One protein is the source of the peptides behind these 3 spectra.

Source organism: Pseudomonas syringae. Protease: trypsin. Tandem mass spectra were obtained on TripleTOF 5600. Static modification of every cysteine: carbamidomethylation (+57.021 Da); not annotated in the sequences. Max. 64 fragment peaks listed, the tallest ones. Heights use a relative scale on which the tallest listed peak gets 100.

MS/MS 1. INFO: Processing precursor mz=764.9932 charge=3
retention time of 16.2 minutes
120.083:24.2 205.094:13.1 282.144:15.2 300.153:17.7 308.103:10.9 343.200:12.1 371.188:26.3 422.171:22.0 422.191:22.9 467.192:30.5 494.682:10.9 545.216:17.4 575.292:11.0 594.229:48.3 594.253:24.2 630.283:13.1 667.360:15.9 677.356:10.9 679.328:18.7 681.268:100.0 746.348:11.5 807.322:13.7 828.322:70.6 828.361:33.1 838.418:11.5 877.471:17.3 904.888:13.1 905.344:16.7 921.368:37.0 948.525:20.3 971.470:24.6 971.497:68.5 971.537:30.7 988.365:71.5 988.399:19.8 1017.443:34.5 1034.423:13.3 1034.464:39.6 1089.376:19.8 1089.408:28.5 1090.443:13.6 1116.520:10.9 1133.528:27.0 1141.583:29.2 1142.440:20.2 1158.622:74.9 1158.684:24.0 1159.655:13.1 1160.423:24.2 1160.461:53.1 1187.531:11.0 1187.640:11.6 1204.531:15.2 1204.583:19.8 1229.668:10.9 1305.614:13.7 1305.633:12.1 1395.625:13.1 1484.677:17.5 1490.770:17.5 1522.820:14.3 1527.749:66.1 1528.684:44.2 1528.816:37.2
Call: FGFDPNENLVATCFSGDSCR
Confidence: almost certain
Marked peaks:
120.083:24.2[F immonium] 205.094:13.1[b2] 282.144:15.2[none] 300.153:17.7[none] 308.103:10.9[none] 343.200:12.1[none] 371.188:26.3[none] 422.171:22.0[none] 422.191:22.9[none] 467.192:30.5[b4] 494.682:10.9[y8(2+)] 545.216:17.4[y9(2+)] 575.292:11.0[none] 594.229:48.3[y5] 594.253:24.2[none] 630.283:13.1[none] 667.360:15.9[none] 677.356:10.9[none] 679.328:18.7[none] 681.268:100.0[y6] 746.348:11.5[none] 807.322:13.7[b7] 828.322:70.6[y7] 828.361:33.1[none] 838.418:11.5[none] 877.471:17.3[none] 904.888:13.1[y16-H2O(2+)] 905.344:16.7[none] 921.368:37.0[b8] 948.525:20.3[none] 971.470:24.6[none] 971.497:68.5[none] 971.537:30.7[none] 988.365:71.5[y8] 988.399:19.8[none] 1017.443:34.5[b9-NH3] 1034.423:13.3[none] 1034.464:39.6[b9] 1089.376:19.8[none] 1089.408:28.5[y9] 1090.443:13.6[none] 1116.520:10.9[b10-NH3] 1133.528:27.0[b10] 1141.583:29.2[none] 1142.440:20.2[y10-H2O] 1158.622:74.9[none] 1158.684:24.0[none] 1159.655:13.1[none] 1160.423:24.2[none] 1160.461:53.1[y10] 1187.531:11.0[b11-NH3] 1187.640:11.6[none] 1204.531:15.2[none] 1204.583:19.8[b11] 1229.668:10.9[none] 1305.614:13.7[b12] 1305.633:12.1[none] 1395.625:13.1[none] 1484.677:17.5[none] 1490.770:17.5[none] 1522.820:14.3[none] 1527.749:66.1[none] 1528.684:44.2[none] 1528.816:37.2[none]

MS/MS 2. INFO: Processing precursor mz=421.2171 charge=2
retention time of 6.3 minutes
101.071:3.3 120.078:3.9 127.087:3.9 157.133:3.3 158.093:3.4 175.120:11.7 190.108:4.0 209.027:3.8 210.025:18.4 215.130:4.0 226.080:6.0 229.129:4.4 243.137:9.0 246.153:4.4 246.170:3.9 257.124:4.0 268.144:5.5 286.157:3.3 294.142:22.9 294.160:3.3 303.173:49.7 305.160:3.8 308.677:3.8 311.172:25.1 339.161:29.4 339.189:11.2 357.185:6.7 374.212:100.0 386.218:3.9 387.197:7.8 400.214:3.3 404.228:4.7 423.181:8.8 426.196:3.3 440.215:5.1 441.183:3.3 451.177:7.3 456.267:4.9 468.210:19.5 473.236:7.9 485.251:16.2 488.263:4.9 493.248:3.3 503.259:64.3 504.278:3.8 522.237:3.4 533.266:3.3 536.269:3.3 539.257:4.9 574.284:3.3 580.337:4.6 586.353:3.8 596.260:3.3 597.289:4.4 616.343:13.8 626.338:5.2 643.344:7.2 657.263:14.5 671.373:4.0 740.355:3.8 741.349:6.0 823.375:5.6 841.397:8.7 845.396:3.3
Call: (-17.03)-QNLEAGAR
Confidence: highly likely
Marked peaks:
101.071:3.3[Q immonium] 120.078:3.9[none] 127.087:3.9[none] 157.133:3.3[none] 158.093:3.4[y1-NH3] 175.120:11.7[y1] 190.108:4.0[none] 209.027:3.8[none] 210.025:18.4[none] 215.130:4.0[none] 226.080:6.0[b2] 229.129:4.4[y2-NH3] 243.137:9.0[none] 246.153:4.4[y2] 246.170:3.9[none] 257.124:4.0[none] 268.144:5.5[none] 286.157:3.3[none] 294.142:22.9[none] 294.160:3.3[none] 303.173:49.7[y3] 305.160:3.8[none] 308.677:3.8[y6(2+)] 311.172:25.1[a3] 339.161:29.4[b3] 339.189:11.2[none] 357.185:6.7[y4-NH3] 374.212:100.0[y4] 386.218:3.9[none] 387.197:7.8[none] 400.214:3.3[none] 404.228:4.7[none] 423.181:8.8[none] 426.196:3.3[none] 440.215:5.1[a4] 441.183:3.3[none] 451.177:7.3[b4-NH3] 456.267:4.9[none] 468.210:19.5[b4] 473.236:7.9[none] 485.251:16.2[y5-H2O] 488.263:4.9[none] 493.248:3.3[none] 503.259:64.3[y5] 504.278:3.8[none] 522.237:3.4[none] 533.266:3.3[none] 536.269:3.3[none] 539.257:4.9[b5] 574.284:3.3[none] 580.337:4.6[none] 586.353:3.8[none] 596.260:3.3[b6] 597.289:4.4[none] 616.343:13.8[y6] 626.338:5.2[none] 643.344:7.2[none] 657.263:14.5[none] 671.373:4.0[none] 740.355:3.8[none] 741.349:6.0[none] 823.375:5.6[none] 841.397:8.7[none] 845.396:3.3[none]

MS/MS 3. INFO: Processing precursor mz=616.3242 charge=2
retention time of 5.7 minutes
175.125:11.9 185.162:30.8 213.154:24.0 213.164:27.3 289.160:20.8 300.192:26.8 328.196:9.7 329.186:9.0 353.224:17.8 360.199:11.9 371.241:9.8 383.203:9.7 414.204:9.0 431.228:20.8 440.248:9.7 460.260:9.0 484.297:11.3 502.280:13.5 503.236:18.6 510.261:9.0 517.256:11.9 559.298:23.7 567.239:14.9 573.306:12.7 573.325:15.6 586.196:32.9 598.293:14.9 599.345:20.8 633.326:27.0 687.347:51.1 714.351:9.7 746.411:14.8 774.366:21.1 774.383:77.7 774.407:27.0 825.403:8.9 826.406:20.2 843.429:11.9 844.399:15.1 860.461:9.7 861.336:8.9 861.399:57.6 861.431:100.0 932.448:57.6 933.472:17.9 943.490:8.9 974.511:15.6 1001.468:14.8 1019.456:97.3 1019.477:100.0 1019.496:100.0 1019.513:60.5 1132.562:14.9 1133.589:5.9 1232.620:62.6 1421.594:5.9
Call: VLSASSAGQAANR
Confidence: almost certain
Marked peaks:
175.125:11.9[none] 185.162:30.8[a2] 213.154:24.0[none] 213.164:27.3[b2] 289.160:20.8[y2] 300.192:26.8[b3] 328.196:9.7[none] 329.186:9.0[none] 353.224:17.8[b4-H2O] 360.199:11.9[y3] 371.241:9.8[none] 383.203:9.7[none] 414.204:9.0[y4-NH3] 431.228:20.8[y4] 440.248:9.7[b5-H2O] 460.260:9.0[none] 484.297:11.3[none] 502.280:13.5[none] 503.236:18.6[none] 510.261:9.0[none] 517.256:11.9[none] 559.298:23.7[y5] 567.239:14.9[none] 573.306:12.7[none] 573.325:15.6[none] 586.196:32.9[none] 598.293:14.9[none] 599.345:20.8[none] 633.326:27.0[none] 687.347:51.1[y7] 714.351:9.7[none] 746.411:14.8[none] 774.366:21.1[none] 774.383:77.7[y8] 774.407:27.0[none] 825.403:8.9[none] 826.406:20.2[none] 843.429:11.9[none] 844.399:15.1[y9-NH3] 860.461:9.7[none] 861.336:8.9[none] 861.399:57.6[none] 861.431:100.0[y9] 932.448:57.6[y10] 933.472:17.9[none] 943.490:8.9[b11] 974.511:15.6[none] 1001.468:14.8[y11-H2O] 1019.456:97.3[none] 1019.477:100.0[none] 1019.496:100.0[y11] 1019.513:60.5[none] 1132.562:14.9[y12] 1133.589:5.9[none] 1232.620:62.6[none] 1421.594:5.9[none]

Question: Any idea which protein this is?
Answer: Autotransporter domain-containing esterase (YA0595_09420, A0AAW4DY07).

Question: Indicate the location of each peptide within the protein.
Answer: VLSASSAGQAANR (173-185), FGFDPNENLVATCFSGDSCR (265-284), QNLEAGAR (418-425).

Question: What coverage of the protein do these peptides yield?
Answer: 41 of 640 residues covered (6%).